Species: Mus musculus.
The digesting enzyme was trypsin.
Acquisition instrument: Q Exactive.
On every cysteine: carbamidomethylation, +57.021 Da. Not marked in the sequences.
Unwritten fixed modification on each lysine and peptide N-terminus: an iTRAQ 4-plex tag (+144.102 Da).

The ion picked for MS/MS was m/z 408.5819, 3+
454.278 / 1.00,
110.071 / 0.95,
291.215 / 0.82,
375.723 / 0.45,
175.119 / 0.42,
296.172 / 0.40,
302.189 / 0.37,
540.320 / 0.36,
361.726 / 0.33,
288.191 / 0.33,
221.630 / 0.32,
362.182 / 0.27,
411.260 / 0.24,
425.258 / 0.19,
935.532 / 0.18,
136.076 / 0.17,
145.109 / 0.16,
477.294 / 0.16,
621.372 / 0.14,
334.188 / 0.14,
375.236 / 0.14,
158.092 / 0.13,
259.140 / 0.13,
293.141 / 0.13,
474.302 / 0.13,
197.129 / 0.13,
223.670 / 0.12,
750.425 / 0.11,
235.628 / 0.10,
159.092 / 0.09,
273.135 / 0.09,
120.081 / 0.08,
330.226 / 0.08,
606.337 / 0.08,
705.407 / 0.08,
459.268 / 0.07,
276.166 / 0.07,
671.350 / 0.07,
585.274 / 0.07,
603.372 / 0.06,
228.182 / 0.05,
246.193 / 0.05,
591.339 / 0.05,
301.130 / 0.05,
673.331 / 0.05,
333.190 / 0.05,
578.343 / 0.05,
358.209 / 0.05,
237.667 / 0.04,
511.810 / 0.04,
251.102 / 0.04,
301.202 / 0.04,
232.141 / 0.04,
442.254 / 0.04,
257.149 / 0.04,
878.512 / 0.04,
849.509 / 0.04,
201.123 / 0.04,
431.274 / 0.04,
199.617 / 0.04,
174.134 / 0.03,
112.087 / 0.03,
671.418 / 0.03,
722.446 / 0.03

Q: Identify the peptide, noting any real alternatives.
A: GKEFVVTR [high]

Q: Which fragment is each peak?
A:
imm R-NH3	112.087
imm F	120.081
whole tag	145.109
y_1-NH3	158.092
a_1	174.134
y_1	175.119
b_2(2+)	237.667
y_2-NH3	259.140
y_2	276.166
b_3(2+)	302.189
y_3-NH3	358.209
y_3	375.236
b_4(2+)	375.723
b_5(2+)	425.258
y_4	474.302
y_7(2+)	511.810
b_3	603.372
y_5	621.372
b_5	849.509

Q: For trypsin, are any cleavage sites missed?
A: The chain stayed uncut after K2, which makes 1.